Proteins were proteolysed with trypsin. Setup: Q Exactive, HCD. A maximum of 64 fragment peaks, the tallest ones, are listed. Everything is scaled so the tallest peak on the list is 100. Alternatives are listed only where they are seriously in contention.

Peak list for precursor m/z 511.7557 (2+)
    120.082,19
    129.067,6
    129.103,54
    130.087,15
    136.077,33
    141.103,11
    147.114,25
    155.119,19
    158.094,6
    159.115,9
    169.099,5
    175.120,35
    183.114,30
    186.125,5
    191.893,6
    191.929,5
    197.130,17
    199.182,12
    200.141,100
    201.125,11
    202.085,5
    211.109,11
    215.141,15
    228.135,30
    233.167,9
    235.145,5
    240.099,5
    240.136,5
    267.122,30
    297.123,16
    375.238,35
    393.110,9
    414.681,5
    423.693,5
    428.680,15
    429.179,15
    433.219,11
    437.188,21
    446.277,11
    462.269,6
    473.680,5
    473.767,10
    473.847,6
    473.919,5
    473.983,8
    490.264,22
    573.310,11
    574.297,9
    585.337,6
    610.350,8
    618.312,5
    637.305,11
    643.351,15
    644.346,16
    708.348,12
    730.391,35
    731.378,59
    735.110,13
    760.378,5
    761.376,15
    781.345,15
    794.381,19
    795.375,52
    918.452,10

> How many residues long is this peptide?
It contains 9 residues.

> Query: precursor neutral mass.
The neutral mass is 1021.497 Da, from (m/z − 1.00728) × 2.

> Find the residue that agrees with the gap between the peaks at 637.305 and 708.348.
The gap equals 71.043 and corresponds to alanine (A), which has a residue mass of 71.037.

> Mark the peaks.
y1 +R 175.120 | y3 +VT 375.238 | y4 +N[Deamidated] 490.264 | y5 +M[Oxidation] 637.305 | y6 +A 708.348 | y7 +S 795.375 | b2 +NL 228.135 | y1-17 158.094 | y7-64 731.378 | b2-17 211.109 | a2 200.141

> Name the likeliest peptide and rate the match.
* NLSAM[Oxidation]N[Deamidated]VTR (confidence 99%)

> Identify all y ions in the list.
y1, y3, y4, y5, y6 and y7.

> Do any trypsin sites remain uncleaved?
No missed cleavages.